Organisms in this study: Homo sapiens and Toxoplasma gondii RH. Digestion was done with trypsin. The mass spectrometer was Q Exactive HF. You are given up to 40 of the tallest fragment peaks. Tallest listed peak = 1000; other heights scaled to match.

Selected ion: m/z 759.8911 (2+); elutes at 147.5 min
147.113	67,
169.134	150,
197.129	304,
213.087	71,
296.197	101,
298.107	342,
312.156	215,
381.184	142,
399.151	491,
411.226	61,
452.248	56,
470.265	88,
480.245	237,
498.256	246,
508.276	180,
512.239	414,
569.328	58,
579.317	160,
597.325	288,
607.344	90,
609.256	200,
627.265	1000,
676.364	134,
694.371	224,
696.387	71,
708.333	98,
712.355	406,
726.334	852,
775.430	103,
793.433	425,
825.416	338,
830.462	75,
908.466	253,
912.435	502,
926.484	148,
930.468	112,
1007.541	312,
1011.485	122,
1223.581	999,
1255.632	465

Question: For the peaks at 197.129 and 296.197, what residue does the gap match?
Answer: Between the peaks lies a gap of 99.068, matching valine (V), for which the residue mass is 99.068.

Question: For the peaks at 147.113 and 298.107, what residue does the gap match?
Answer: The gap amounts to 150.994; the matching residue is cysteine (C) with trioxidation at residue mass 150.994.

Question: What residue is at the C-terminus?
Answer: Lysine (K)

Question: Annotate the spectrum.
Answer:
627.265,y5
1223.581,y11
726.334,y6
912.435,y8
399.151,y3
512.239,y4
298.107,y2
1007.541,b10
197.129,b2
597.325,internal-PDVSVV
498.256,internal-PDVSV
694.371,b7
312.156,internal-VPD
609.256,y5-H2O
508.276,b5
169.134,a2
676.364,b7-H2O
775.430,b8-H2O
296.197,b3
607.344,b6
213.087,internal-PD
147.113,y1
411.226,internal-VPDV

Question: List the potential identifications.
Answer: VPVPDVSVVDLTC(triox)K [high]

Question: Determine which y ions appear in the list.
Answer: y1, y2, y3, y4, y5, y6, y8 and y11.

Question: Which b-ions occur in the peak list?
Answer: b2, b3, b5, b6, b7 and b10.

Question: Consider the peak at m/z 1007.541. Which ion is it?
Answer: Ion: b10. m/z: 1007.541. Corresponds to the first 10 residues (VPVPDVSVVD), charge 1+.

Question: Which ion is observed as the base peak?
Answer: m/z 627.265 = y5; the last 5 residues (DLTCK), charge 1+.